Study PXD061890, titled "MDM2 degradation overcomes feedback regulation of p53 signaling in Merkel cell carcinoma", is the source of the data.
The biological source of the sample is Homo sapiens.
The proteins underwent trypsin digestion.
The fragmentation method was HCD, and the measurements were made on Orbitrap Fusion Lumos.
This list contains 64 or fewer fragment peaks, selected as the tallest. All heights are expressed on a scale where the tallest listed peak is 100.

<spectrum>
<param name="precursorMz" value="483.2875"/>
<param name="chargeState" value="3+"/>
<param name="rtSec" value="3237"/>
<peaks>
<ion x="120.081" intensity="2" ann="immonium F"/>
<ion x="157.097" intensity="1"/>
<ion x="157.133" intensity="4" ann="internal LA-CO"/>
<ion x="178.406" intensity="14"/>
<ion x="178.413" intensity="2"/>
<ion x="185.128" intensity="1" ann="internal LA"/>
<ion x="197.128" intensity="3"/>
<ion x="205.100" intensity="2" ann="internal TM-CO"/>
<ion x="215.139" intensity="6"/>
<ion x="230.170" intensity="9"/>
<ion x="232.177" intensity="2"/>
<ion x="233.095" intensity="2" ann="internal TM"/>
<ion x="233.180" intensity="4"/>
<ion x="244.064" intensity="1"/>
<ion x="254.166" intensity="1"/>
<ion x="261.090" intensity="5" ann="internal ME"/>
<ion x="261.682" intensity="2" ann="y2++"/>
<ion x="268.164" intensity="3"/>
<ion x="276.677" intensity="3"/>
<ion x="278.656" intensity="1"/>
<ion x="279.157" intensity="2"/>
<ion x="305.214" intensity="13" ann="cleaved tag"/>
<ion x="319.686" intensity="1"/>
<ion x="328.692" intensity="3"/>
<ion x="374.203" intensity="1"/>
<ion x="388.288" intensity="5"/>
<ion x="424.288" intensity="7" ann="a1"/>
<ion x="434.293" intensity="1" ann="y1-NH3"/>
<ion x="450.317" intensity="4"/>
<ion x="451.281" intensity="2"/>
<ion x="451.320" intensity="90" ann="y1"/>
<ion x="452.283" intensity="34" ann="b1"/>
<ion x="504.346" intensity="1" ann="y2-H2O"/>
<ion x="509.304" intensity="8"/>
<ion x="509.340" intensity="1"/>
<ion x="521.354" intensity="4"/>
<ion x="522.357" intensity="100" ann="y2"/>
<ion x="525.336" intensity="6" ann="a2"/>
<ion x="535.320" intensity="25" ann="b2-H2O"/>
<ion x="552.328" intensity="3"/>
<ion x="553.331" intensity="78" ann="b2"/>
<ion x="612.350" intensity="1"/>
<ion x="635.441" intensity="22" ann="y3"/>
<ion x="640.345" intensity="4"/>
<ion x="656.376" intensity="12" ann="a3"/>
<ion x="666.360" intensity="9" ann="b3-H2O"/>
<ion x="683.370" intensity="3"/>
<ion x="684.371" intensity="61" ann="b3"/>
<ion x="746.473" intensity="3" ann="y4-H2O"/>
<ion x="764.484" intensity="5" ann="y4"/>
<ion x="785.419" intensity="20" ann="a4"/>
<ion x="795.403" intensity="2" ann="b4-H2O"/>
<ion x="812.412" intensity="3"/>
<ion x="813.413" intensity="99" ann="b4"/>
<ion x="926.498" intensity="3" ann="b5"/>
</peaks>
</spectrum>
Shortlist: {"(+304.21)-FTMELAK(+304.21)": 0.99}
Mods: a TMTpro tag on the N-terminus and a TMTpro tag on K7 | Molecular formula: C54[13C]14H112N10[15N]4O17S | Calculated mass: 1446.8402 Da | Mass error: +0.3 ppm | Bond coverage: 6 of 6 | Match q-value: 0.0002 | Observed mass: 1446.841 Da